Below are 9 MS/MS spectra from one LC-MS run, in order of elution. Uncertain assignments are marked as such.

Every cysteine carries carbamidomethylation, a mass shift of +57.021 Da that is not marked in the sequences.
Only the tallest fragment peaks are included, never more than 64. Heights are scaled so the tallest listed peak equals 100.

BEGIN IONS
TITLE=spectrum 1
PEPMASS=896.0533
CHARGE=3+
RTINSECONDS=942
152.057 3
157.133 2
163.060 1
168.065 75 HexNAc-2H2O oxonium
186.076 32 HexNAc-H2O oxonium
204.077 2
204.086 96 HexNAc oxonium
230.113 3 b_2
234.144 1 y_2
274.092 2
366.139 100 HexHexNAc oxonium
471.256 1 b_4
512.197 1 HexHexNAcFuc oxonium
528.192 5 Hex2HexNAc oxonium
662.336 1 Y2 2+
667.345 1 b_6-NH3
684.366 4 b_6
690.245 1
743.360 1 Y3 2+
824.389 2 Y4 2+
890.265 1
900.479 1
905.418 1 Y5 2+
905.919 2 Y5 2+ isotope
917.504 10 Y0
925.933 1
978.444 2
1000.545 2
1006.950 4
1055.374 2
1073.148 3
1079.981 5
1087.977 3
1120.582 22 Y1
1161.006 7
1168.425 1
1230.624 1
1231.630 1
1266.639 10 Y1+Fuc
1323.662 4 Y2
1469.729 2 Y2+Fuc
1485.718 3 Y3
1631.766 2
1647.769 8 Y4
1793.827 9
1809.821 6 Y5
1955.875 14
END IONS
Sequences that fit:
  TQIQN(HexNAc4Hex5Fuc1)VSK: good
Calculated mass: 2685.1373 Da | Cleavages seen: 3 of 7

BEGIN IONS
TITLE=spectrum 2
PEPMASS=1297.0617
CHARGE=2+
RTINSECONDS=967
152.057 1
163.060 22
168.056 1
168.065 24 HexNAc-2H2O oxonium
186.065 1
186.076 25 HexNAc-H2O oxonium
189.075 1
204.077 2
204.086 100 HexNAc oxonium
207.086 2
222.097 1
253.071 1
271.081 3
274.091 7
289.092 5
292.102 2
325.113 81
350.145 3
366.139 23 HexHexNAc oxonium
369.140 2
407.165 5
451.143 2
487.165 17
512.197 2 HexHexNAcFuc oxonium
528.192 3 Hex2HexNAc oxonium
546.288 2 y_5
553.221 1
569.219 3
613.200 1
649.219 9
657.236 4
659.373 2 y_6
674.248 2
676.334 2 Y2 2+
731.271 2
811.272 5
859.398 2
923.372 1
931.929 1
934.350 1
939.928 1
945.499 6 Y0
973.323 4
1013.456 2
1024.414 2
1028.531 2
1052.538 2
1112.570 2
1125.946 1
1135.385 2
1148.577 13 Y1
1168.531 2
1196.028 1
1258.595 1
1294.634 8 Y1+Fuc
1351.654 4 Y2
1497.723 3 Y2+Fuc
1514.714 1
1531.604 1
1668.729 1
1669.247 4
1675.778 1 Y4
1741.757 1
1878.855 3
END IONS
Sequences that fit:
  NATLAEQAK plus an N-glycan near 1648 Da; its composition is open: good

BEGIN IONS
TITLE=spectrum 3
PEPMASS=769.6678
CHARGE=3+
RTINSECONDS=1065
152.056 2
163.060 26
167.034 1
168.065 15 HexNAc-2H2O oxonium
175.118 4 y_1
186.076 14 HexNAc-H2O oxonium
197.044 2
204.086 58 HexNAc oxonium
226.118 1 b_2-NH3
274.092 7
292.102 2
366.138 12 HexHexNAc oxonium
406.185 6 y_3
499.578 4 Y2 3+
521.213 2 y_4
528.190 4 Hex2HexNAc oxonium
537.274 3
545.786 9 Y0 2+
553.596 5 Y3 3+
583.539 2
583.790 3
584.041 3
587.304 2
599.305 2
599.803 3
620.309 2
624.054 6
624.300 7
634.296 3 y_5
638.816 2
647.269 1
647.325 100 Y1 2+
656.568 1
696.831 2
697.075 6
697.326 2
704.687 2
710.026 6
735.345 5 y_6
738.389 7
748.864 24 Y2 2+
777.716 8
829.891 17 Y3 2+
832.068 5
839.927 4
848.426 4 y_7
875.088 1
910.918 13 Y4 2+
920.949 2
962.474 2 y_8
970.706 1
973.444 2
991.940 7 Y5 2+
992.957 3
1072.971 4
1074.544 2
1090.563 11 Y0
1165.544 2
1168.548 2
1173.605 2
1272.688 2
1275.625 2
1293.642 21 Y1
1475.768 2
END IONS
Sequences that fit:
  KNITLDCAR, glycosylated (about 1216 Da of glycan, composition uncertain): good

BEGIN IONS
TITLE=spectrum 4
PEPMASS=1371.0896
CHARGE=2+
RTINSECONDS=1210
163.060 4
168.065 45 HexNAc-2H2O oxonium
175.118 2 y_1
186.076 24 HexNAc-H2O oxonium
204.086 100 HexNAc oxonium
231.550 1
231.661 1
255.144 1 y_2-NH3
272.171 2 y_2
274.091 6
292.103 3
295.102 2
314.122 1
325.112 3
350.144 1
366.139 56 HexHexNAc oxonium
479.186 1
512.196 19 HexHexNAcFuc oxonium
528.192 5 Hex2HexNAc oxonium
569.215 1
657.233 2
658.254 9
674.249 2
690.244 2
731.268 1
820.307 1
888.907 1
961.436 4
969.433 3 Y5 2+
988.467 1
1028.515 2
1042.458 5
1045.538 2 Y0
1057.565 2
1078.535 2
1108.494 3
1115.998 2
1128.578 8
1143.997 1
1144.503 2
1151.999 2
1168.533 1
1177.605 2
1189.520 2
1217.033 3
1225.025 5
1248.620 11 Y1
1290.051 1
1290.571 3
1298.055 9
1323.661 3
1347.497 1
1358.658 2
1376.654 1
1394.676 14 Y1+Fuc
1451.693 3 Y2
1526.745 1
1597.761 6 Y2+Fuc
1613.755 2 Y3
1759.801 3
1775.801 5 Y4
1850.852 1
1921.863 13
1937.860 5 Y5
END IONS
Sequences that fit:
  FLPSNGSAPR with an N-glycan of about 1696 Da, composition not settled: good

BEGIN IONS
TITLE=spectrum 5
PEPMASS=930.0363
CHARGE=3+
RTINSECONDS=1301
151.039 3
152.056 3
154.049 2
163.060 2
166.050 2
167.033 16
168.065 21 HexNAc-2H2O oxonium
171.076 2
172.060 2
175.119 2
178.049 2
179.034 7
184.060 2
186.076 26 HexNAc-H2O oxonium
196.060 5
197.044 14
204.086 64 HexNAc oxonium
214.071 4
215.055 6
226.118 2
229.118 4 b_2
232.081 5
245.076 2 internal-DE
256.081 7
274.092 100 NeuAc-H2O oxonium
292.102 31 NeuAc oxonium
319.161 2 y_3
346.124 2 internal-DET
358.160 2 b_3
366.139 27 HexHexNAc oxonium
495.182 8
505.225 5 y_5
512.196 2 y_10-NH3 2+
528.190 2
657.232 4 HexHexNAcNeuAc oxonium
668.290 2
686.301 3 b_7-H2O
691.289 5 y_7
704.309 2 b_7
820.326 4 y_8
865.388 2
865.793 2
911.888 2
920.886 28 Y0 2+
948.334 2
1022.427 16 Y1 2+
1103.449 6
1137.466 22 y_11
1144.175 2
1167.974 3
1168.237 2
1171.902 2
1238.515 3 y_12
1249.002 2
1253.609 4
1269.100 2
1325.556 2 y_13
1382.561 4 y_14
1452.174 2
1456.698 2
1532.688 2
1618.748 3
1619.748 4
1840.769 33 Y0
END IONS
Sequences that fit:
  IDETGSTPGYEGEGEGDK with O-linked sugar of composition HexNAc1Hex1NeuAc2 (+947.323 Da) (unlocalised): good

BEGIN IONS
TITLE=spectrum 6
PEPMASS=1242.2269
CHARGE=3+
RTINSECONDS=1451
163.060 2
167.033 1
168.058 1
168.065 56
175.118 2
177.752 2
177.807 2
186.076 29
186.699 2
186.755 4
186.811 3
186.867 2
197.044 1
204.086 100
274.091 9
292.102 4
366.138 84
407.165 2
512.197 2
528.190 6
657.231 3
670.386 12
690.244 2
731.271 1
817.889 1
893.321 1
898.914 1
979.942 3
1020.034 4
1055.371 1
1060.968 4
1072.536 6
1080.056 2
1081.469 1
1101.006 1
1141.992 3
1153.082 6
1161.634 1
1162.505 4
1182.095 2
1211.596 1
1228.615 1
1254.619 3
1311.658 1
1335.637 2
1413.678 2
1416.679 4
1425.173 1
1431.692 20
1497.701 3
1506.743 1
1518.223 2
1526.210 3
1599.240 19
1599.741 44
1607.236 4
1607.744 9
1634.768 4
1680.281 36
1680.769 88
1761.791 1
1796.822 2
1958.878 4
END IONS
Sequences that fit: no confident match

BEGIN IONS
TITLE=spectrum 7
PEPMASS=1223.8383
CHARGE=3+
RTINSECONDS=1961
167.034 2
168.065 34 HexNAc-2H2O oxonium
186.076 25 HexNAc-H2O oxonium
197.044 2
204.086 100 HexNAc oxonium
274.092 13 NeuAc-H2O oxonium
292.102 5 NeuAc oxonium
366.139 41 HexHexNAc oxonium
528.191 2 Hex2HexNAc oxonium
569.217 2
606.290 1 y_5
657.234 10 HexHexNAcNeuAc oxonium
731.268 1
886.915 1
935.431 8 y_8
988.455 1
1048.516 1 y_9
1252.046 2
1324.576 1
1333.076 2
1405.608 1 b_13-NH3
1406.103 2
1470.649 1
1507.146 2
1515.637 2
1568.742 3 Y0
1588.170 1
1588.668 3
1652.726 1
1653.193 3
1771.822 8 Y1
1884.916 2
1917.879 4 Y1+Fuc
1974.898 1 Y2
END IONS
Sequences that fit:
  AFN(HexNAc5Hex4Fuc1NeuAc1)STLPTMAQMEK: good
Calculated mass: 3668.4989 Da | Cleavages seen: 3 of 13

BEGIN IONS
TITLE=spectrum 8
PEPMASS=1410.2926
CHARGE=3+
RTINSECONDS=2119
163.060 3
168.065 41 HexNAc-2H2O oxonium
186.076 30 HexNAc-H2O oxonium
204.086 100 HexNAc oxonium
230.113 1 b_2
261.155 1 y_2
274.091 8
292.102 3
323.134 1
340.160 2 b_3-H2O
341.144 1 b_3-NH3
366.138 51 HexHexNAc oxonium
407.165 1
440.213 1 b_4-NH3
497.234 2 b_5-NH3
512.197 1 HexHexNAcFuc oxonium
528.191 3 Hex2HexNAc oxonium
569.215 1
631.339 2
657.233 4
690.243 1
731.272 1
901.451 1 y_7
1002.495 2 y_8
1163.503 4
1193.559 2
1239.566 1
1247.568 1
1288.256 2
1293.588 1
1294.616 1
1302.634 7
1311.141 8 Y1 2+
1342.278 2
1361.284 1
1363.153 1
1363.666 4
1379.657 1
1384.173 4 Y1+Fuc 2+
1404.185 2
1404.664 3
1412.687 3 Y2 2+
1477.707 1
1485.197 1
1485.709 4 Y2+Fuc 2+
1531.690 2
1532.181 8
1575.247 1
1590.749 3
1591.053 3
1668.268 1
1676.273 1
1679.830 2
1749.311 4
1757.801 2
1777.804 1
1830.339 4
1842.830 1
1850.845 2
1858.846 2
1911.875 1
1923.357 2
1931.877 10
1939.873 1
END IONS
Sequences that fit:
  QTQVGIVQYGENVTHEFNLNK plus an N-glycan near 1810 Da; its composition is open, taking the precursor as the M+1 isotope peak: good

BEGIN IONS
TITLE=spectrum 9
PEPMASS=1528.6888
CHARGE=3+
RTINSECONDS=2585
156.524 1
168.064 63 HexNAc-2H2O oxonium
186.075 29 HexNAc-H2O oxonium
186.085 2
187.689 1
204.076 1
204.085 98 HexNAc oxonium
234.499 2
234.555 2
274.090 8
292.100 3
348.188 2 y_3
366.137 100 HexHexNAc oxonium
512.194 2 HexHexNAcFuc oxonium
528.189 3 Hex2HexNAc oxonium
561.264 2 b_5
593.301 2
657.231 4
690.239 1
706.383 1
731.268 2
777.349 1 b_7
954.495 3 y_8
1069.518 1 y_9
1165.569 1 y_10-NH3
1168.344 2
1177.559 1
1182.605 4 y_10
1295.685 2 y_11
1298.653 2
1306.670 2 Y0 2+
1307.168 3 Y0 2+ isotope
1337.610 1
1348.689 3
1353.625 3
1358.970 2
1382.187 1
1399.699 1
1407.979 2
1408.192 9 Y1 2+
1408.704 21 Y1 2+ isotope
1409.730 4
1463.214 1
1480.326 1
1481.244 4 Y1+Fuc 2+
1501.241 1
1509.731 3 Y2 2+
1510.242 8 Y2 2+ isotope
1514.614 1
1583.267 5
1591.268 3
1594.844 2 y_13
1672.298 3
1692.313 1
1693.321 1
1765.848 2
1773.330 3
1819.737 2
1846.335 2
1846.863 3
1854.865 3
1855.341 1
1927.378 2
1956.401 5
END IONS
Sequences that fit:
  AFENVTDLQWLILDHNLLENSK plus an N-glycan near 1972 Da; its composition is open: good

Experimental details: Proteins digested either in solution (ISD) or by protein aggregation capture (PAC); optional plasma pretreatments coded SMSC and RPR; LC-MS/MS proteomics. The protease here was trypsin. The experiment used HCD for fragmentation.